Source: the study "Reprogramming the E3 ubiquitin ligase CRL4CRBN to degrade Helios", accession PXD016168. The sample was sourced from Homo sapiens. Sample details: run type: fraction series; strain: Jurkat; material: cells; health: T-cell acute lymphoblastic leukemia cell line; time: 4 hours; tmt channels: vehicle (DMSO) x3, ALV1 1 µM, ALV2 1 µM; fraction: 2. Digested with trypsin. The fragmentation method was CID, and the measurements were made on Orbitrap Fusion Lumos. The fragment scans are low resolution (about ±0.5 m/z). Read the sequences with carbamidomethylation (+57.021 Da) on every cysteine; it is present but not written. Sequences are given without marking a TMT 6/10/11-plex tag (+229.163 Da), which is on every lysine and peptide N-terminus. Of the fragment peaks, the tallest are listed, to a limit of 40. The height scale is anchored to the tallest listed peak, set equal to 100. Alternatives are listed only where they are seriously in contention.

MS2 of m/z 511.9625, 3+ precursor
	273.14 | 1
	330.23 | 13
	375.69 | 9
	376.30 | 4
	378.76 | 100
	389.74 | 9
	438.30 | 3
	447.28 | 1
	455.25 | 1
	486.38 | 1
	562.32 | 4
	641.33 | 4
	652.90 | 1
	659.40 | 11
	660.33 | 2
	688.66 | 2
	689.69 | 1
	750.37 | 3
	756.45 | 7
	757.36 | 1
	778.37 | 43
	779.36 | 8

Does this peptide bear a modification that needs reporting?
None.

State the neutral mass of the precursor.
That works out to 1532.866 Da: (m/z − 1.00728) × 3.

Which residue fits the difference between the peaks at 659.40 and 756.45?
That is a gap of 97.05, so it matches proline (P) (residue mass 97.05).

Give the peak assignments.
376.30: y1 +K, 562.32: y2 +W, 659.40: y3 +P, 330.23: y3++, 756.45: y4 +P, 378.76: y4++, 455.25: b2 +PQ, 778.37: b4 +WH, 389.74: b4++, 660.33: y3 iso1, 757.36: y4 iso1, 779.36: b4 iso1

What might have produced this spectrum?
{"PQWHPPWK": 0.99}

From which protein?
Pleiotropic regulator 1 (PLRG1, O43660), residues 188 to 195.

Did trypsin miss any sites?
There are none.

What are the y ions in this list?
y1, y2, y3 and y4.